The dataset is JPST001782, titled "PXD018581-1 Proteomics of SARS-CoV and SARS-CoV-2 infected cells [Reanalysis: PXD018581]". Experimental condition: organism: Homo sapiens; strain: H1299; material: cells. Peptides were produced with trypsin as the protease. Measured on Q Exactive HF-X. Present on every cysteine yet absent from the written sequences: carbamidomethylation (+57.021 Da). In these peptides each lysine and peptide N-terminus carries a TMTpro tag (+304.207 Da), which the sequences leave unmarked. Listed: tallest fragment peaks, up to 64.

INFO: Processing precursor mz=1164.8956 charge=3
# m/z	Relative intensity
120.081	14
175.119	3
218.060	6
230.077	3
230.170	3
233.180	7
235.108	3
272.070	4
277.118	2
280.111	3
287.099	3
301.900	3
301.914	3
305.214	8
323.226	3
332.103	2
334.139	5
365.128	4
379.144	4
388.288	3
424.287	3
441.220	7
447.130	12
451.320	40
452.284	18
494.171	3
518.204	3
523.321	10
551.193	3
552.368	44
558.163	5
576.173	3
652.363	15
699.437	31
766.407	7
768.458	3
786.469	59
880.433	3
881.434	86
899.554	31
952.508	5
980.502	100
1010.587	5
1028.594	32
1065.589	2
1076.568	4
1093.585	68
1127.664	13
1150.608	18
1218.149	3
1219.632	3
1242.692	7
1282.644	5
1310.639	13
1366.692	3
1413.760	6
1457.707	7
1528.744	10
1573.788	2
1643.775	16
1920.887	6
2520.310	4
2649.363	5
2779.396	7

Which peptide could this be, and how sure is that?
FAENDVIGCFADFECGNDVELSFTK
Posterior probability: 99%

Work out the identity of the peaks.
immonium F = 120.081; int. GC = 218.060; int. ND = 230.077; int. SF = 235.108; int. FE = 277.118; int. GND = 287.099; cleaved tag = 305.214; int. CGN = 332.103; int. FAD = 334.139; int. GCF = 365.128; int. CFA = 379.144; a1+ = 424.287; int. CGND = 447.130; y1+ = 451.320; b1+ = 452.284; int. CFAD = 494.171; b2+ = 523.321; y2+ = 552.368; b3+ = 652.363; y3+ = 699.437; b4+ = 766.407; y4-H2O+ = 768.458; y4+ = 786.469; b5+ = 881.434; y5+ = 899.554; a6+ = 952.508; b6+ = 980.502; y6-H2O+ = 1010.587; y6+ = 1028.594; a7+ = 1065.589; b7-NH3+ = 1076.568; b7+ = 1093.585; y7+ = 1127.664; b8+ = 1150.608; y8+ = 1242.692; a9+ = 1282.644; b9+ = 1310.639; y10+ = 1413.760; b10+ = 1457.707; b11+ = 1528.744; y11+ = 1573.788; b12+ = 1643.775

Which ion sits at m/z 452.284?
For m/z 452.284, the assignment is b1+: the first residue (F), charge 1+.